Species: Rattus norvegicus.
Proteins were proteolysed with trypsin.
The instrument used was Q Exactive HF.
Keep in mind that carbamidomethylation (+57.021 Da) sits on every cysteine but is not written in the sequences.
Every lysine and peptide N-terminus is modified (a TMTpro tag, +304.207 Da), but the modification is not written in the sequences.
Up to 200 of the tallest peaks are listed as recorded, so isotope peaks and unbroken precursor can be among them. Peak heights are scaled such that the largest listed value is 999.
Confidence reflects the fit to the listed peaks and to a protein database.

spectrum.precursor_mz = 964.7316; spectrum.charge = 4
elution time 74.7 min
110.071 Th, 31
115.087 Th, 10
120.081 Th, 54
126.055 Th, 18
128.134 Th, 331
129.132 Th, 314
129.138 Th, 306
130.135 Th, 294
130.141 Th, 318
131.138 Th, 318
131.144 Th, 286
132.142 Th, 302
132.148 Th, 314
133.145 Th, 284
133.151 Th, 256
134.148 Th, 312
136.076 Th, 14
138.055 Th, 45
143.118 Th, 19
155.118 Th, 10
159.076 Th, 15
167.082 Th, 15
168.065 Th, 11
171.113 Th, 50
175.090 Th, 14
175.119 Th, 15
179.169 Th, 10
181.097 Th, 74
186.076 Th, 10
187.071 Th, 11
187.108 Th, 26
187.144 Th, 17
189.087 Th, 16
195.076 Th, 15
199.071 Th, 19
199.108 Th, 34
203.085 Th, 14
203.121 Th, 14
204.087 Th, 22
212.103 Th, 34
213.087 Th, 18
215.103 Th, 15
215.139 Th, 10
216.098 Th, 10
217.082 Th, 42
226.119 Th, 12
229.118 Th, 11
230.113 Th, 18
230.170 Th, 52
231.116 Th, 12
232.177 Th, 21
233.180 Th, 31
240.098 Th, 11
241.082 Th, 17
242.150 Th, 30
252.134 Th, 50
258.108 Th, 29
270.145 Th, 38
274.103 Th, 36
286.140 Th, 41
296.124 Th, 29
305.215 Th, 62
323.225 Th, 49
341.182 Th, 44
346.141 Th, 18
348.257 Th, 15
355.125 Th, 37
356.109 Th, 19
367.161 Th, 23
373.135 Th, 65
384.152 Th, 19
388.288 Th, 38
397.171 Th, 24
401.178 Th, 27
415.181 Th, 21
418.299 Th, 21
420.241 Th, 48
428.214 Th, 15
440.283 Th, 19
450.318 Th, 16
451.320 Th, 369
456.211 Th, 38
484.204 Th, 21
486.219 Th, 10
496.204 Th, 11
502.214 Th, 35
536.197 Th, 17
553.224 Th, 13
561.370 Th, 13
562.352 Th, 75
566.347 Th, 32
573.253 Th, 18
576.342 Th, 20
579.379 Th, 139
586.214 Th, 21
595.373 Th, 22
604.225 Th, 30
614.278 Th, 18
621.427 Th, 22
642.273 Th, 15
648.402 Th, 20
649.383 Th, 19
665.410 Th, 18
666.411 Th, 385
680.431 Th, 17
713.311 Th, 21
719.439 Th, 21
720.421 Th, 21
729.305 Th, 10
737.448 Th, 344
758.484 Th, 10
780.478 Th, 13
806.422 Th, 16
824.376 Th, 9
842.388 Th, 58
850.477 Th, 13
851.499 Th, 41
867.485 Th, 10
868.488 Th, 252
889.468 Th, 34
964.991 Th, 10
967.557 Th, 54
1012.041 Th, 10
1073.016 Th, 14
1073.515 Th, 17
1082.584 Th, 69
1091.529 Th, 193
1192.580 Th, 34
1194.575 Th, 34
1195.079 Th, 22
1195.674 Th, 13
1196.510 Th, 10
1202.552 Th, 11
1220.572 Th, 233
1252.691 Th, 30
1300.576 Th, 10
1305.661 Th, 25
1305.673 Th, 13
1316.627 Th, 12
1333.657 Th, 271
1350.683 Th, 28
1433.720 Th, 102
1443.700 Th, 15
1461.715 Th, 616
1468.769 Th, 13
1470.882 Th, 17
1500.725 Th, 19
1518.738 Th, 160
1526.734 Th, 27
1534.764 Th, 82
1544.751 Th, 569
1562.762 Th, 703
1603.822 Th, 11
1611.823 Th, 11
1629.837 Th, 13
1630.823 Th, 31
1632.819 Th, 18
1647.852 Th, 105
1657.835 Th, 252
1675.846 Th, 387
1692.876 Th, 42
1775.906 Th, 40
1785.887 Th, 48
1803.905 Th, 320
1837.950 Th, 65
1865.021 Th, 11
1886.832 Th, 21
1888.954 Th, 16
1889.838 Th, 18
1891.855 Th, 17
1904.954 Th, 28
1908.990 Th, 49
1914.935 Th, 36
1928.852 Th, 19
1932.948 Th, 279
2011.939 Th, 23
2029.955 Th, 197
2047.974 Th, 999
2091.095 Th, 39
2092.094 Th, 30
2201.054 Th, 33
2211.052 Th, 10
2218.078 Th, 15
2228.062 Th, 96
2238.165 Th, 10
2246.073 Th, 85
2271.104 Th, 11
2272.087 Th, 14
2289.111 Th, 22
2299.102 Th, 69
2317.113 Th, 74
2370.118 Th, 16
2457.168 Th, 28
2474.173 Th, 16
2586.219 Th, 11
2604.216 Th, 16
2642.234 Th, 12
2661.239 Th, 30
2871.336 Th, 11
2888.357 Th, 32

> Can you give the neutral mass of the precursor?
Taking the proton mass 1.00728 off the m/z and then multiplying by 4 gives 3854.897 Da.

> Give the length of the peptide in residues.
Number of residues: 30.

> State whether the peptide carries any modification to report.
No.

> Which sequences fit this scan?
DRPSESDELQTIQEDPTAASEGLDVMASQK
Confidence: very strong, 99%

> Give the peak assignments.
2047.974: b15
1562.762: b11
1461.715: b10
1544.751: b11-18
1675.846: b12
666.411: y3
451.320: y1
737.448: y4
128.134: tag reporter
1803.905: b13
130.141: tag reporter
131.138: tag reporter
132.148: tag reporter
129.132: tag reporter
134.148: tag reporter
129.138: tag reporter
132.142: tag reporter
130.135: tag reporter
131.144: tag reporter
133.145: tag reporter
1932.948: b14
1333.657: b9
133.151: tag reporter
1657.835: b12-18
868.488: y5
1220.572: b8
2029.955: b15-18
1091.529: b7
579.379: y2
1647.852: a12
1433.720: a10
2228.062: b17-18
2246.073: b17
1534.764: a11
562.352: y2-17
2317.113: b18
181.097: internal-PT-18
1082.584: y7
2299.102: b18-18
373.135: internal-QED
305.215: whole tag
967.557: y6
252.134: internal-PTA-18
171.113: internal-GL
420.241: b1
1785.887: b13-18
341.182: internal-PTAA
217.082: internal-SE
286.140: internal-GLD
1775.906: a13
270.145: internal-PTA
355.125: internal-QED-18
274.103: internal-SEG
1914.935: b14-18
889.468: b5
1194.575: b19^2+
1192.580: a8
199.108: internal-PT
212.103: internal-QT-18
242.150: internal-LQ
1252.691: y9
2661.239: b22
258.108: internal-QE
2457.168: b20-18
1904.954: a14
187.108: internal-DV-28
1305.661: a9
2289.111: a18
1195.079: b19^2+ isotope
719.439: y4-18
415.181: internal-EGLD
720.421: y4-17
576.342: b2
648.402: y3-18
143.118: internal-GL-28
649.383: y3-17
199.071: internal-SE-18
346.141: internal-DVM
230.113: internal-QT
213.087: internal-DP
1073.515: b16^2+ isotope
187.144: internal-TI-28
2604.216: b21
189.087: internal-SE-28
2370.118: b19-18
428.214: internal-PTAAS
2218.078: a17
215.103: internal-DV
1443.700: b10-18
159.076: internal-AS
175.090: internal-MA-28
203.085: internal-MA
203.121: internal-VM-28
1073.016: b16^2+
1468.769: y11
561.370: y2-18
1195.674: y8
850.477: y5-18
1316.627: b9-17
231.116: internal-VM
240.098: internal-QE-18
2871.336: b24-18
2586.219: b21-18
229.118: internal-LD
1202.552: b8-18
187.071: internal-EG
216.098: internal-SQ
486.219: internal-DELQ
215.139: internal-TI

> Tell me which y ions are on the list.
y1, y2, y3, y4, y5, y6, y7, y8, y9 and y11.

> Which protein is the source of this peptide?
Myelin basic protein (Mbp, A0A8L2QCS8), residues 222 to 251.

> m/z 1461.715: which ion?
The ion observed at m/z 1461.715 is b10. It represents the first 10 residues (DRPSESDELQ), charge 1+.